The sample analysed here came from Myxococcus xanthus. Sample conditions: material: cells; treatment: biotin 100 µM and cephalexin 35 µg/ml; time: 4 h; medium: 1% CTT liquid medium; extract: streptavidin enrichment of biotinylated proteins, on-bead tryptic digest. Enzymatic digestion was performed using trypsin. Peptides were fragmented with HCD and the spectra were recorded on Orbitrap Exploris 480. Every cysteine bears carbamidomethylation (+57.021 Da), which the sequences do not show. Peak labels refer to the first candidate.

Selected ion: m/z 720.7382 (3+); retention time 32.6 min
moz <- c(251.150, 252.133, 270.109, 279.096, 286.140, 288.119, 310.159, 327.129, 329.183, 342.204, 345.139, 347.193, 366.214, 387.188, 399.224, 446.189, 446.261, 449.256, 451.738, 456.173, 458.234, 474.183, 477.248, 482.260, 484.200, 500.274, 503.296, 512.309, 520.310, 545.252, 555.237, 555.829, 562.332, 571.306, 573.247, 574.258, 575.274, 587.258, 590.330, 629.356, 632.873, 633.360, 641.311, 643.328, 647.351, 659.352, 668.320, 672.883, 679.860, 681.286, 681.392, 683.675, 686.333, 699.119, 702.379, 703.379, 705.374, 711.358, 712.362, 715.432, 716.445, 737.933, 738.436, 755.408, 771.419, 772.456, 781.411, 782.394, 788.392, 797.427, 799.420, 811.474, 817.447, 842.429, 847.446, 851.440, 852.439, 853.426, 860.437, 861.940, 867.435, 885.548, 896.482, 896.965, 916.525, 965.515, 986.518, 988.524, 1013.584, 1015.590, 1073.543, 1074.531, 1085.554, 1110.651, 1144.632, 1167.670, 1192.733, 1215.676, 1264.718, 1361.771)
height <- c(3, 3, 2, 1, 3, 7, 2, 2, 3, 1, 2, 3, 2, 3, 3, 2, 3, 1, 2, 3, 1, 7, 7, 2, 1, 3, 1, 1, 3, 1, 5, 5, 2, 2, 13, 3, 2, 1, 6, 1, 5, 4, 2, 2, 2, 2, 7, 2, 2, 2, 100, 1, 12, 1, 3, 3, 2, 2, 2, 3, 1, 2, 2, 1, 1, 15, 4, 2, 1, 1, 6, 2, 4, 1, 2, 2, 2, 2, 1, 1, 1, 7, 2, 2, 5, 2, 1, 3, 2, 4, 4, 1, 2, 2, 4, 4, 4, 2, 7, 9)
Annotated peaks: {"347.193": "y3 +EAK", "446.261": "y4 +V", "715.432": "y7 +GLV", "772.456": "y8 +G", "885.548": "y9 +L", "1013.584": "y10 +Q", "1110.651": "y11 +P", "555.829": "y11(2+)", "1167.670": "y12 +G", "1264.718": "y13 +P", "632.873": "y13(2+)", "1361.771": "y14 +P", "681.392": "y14(2+)", "737.933": "y15(2+) +I", "288.119": "b3 +DAT", "345.139": "b4 +G", "474.183": "b5 +E", "573.247": "b6 +V", "686.333": "b7 +I", "799.420": "b8 +I", "896.482": "b9 +P", "329.183": "y3-H2O", "672.883": "y14-NH3(2+)", "270.109": "b3-H2O", "327.129": "b4-H2O", "456.173": "b5-H2O", "555.237": "b6-H2O", "668.320": "b7-H2O", "781.411": "b8-H2O", "446.189": "a5", "545.252": "a6", "771.419": "a8", "252.133": "int. PPG", "286.140": "int. GEV", "342.204": "int. EVI", "387.188": "int. TGEV", "399.224": "int. GEVI", "477.248": "int. PPGPQ", "590.330": "int. PPGPQL", "738.436": "y15(2+) isotope"}
Possible peptides:
- DATGEVIIPPGPQLGGLVVEAK - almost certain
Modified residues: none; Molecular formula: C97H162N24O31; Precursor mass error: +4.2 ppm; Share of listed intensity explained: 69%; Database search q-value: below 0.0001; Residues the ladder does not order: D1-T3, G16-V18, E20-K22